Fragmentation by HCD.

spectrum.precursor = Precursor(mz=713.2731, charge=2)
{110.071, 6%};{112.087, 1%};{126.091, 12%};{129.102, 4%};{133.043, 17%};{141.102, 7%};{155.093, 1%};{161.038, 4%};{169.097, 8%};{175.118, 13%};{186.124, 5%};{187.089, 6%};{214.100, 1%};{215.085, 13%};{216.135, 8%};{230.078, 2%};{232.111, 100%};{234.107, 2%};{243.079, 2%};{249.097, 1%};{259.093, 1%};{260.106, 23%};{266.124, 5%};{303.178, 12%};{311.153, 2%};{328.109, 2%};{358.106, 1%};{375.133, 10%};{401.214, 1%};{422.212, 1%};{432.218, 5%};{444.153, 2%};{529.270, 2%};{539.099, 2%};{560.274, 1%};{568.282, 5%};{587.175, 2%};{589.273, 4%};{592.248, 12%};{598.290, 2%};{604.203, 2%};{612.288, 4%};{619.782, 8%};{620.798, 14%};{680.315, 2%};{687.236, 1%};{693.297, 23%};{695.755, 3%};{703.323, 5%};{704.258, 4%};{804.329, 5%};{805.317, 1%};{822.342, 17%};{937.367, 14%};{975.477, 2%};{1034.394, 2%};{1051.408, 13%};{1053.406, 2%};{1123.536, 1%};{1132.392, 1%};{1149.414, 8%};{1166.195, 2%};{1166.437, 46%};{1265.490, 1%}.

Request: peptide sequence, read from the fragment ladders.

The precursor sits at m/z 713.2731 with charge 2+, so the neutral mass is 1424.532 Da.

Stepping through the y ions from the C-terminus, beginning from water plus a proton (19.018):
y1 175.118: +156.100 = R
y2 303.178: +128.060 = Q
y3 432.218: +129.040 = E
y4 592.248: +160.030 = C(+57.02)
y5 693.297: +101.049 = T
y6 822.342: +129.045 = E
y7 937.367: +115.025 = D
y8 1051.408: +114.041 = N
y9 1166.437: +115.029 = maybe D
From the last y ion to the intact peptide (MH+): 259.10 = possibly C(+57.02) + V, or M + Q

We read the b series from the N-terminus, starting from a proton (1.007):
b2 260.106: +259.099 = possibly C(+57.02) + V, or M + Q
b3 375.133: +115.027 = maybe D
b5 604.203: +229.070 = possibly D + N

These singly charged ions give only part of the sequence: <259.099><115.027>NDETC[Carbamidomethyl]EQR.

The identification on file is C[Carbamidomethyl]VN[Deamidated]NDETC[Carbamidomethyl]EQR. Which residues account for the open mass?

C[Carbamidomethyl]V weighs 259.099, for the gap of 259.099.
N[Deamidated] weighs 115.027, for the gap of 115.027.
The peptide's calculated mass is 1424.530 Da.

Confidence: 0.99
Fragment ions: 112.087: R-NH3 immonium | 133.043: a1 | 175.118: y1 | 230.078: internal N[Deamidated]N | 232.111: a2 | 260.106: b2 | 303.178: y2 | 358.106: b3-NH3 | 375.133: b3 | 432.218: y3 | 587.175: b5-NH3 | 592.248: y4 | 604.203: b5 | 693.297: y5 | 804.329: y6-H2O | 805.317: y6-NH3 | 822.342: y6 | 937.367: y7 | 1051.408: y8 | 1149.414: y9-NH3 | 1166.437: y9